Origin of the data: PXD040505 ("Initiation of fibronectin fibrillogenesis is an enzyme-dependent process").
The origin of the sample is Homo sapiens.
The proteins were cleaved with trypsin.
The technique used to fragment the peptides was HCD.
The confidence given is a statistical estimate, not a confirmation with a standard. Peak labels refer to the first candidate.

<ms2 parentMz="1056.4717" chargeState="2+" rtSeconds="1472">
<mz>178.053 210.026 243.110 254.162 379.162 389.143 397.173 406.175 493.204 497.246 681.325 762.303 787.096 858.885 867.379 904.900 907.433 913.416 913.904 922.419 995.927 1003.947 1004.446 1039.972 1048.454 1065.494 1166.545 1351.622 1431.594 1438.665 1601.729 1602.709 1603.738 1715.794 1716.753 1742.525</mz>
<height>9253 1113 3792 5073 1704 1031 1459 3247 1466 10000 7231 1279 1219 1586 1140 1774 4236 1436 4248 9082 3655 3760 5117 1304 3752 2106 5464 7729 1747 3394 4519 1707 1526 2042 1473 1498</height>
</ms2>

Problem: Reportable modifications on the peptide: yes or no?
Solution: Negative.

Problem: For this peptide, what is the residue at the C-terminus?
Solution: Serine, written S.

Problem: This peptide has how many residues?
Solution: The peptide is 20 residues long.

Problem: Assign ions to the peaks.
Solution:
243.110: int NQ
254.162: b2
379.162: y3-H2O
397.173: y3
406.175: int YNQ
493.204: y4-H2O
497.246: b5
681.325: b7
907.433: b9
913.416: b18-H2O^2+
913.904: b18-NH3^2+
922.419: b18^2+
1003.947: b19^2+
1004.446: b19^2+ M+1
1048.454: b11-NH3
1065.494: b11
1166.545: b12
1351.622: b14
1431.594: y13
1438.665: b15
1601.729: b16
1715.794: b17

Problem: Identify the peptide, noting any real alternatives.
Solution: RPGGEPSPEGTTGQSYNQYS
P(correct): 99%